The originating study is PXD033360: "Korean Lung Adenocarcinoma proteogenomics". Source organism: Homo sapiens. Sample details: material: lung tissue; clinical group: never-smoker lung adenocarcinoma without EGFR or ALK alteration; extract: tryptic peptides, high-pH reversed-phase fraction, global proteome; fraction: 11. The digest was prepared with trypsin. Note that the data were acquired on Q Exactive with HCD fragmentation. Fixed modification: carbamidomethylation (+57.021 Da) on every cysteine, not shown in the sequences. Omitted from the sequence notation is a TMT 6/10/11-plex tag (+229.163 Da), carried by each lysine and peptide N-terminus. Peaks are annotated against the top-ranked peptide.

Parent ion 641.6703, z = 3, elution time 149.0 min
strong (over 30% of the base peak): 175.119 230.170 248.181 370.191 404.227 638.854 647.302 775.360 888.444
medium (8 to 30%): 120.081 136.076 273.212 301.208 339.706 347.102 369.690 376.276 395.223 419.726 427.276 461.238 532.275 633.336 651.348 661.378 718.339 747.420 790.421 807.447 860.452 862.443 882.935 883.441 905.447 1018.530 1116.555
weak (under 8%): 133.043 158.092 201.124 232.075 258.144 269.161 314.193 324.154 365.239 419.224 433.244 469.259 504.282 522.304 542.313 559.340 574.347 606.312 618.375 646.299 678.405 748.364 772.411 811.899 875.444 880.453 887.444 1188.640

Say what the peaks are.
* 175.119 = y1 +R
* 678.405 = y5
* 339.706 = y5(2+)
* 807.447 = y6 +E
* 404.227 = y6(2+)
* 638.854 = y11(2+)
* 811.899 = y14(2+) +CAD
* 301.208 = b1 +A
* 461.238 = b2 +C
* 532.275 = b3 +A
* 647.302 = b4 +D
* 718.339 = b5 +A
* 775.360 = b6 +G
* 888.444 = b7 +L
* 1116.555 = b9 +LD
* 158.092 = y1-NH3
* 314.193 = y2-NH3
* 427.276 = y3-NH3
* 574.347 = y4-NH3
* 661.378 = y5-NH3
* 790.421 = y6-NH3
* 395.223 = y6-H2O(2+)
* 905.447 = y7-NH3
* 1018.530 = y8-NH3
* 1188.640 = y10-NH3
* 273.212 = a1
* 433.244 = a2
* 504.282 = a3
* 860.452 = a7
* 232.075 = CA internal
* 347.102 = CAD internal
* 120.081 = imm. F
* 133.043 = imm. C(cam)
* 230.170 = tag ion

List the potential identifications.
ACADAGLLDESFLRR (confidence 0.99)

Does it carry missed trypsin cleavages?
The count is 1, after R14.

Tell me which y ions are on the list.
y1, y5, y6, y11 and y14.